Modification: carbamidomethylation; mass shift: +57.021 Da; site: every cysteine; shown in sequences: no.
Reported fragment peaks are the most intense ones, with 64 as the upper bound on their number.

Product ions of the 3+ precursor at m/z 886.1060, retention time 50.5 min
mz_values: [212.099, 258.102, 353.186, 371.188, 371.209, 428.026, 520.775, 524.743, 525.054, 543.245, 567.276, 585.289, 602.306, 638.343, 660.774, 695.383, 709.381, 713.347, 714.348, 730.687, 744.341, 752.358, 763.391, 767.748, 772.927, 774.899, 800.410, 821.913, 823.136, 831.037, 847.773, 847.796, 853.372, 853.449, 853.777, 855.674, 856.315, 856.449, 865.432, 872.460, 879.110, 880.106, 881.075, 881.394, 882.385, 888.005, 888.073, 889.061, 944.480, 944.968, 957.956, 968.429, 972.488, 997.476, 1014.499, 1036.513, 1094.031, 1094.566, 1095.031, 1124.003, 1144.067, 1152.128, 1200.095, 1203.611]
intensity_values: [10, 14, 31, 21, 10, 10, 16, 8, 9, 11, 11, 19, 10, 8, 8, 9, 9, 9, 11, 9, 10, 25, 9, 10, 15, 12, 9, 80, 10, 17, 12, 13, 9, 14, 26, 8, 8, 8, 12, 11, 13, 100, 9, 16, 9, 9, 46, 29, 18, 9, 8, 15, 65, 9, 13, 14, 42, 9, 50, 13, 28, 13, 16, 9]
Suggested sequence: EQLVDQGIMPPLKS(+79.97)PAAFHEQIK
Probability correct: 90%
Competing matches: -
Precursor error: -6.4 ppm; Bonds covered: 8 of 22; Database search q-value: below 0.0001; Source protein: Myocardin-related transcription factor B (MRTFB, Q9ULH7); Location: 53-75
Matched peaks: b2 258.10, b3-H2O 353.19, b3 371.19, y9^2+ 520.78, b5-H2O 567.28, b5 585.29, b6 713.35, b7-H2O 752.36, y14-H3PO4^2+ 772.93, y21^3+ 800.41, y14^2+ 821.91, precursor-H3PO4^3+ 853.45, precursor-H3PO4^3+ iso1 853.78, b8-H2O 865.43, y7 872.46, precursor-H2O^3+ 880.11, y17^2+ 972.49, b9-NH3 997.48, b9 1014.50, y18^2+ 1036.51, y19^2+ 1094.03, y20-H3PO4^2+ 1094.57, y21^2+ 1200.10

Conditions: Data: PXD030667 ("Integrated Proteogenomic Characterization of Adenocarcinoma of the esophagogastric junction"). organism=Homo sapiens. Proteolytic enzyme: trypsin. Spectra from autoflex.